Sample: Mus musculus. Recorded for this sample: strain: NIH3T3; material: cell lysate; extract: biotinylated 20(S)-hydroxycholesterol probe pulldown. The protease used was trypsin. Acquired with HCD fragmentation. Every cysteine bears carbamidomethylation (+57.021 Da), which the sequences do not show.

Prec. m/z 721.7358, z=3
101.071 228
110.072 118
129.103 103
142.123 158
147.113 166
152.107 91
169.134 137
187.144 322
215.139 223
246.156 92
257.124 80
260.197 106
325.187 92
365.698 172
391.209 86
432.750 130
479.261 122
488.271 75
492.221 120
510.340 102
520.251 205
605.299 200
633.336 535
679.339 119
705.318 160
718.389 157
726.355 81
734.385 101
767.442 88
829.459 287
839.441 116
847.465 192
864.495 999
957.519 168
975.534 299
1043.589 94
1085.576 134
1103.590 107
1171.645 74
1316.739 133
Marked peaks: y7 at 864.495 | internal-PGVHEL at 633.336 | y3^2 at 187.144 | y8-17 at 975.534 | b8-18 at 829.459 | Imm-Q at 101.071 | b2 at 215.139 | internal-PGVHE at 520.251 | b8 at 847.465 | y1 at 147.113 | internal-PEQHIL at 718.389 | y11 at 1316.739 | y7^2 at 432.750 | internal-VHEL at 479.261 | internal-PEQH at 492.221 | internal-PVQQPE at 679.339 | Imm-H at 110.072 | y9-17 at 1103.590 | y2 at 260.197 | y1-18 at 129.103 | y4 at 510.340 | b7 at 734.385 | b10 at 1043.589 | internal-PVQ at 325.187 | y6 at 767.442 | internal-PGVH at 391.209 | internal-QQ at 257.124 | y8-17^2 at 488.271 | b11 at 1171.645
ID: LTPGVHELPVQQPEQHILK, probability 99%
Monoisotopic mass: 2162.1848 Da | Precursor mass error: +0.4 ppm | Backbone bonds with an ion: 11 of 18 | Protein match: Protein delta homolog 1 (Dlk1, Q09163) | Species: Mus musculus | Observed mass: 2162.186 Da | Residues whose order the peaks leave open: L1-T2, P3-E7, P9-V10, E14-Q15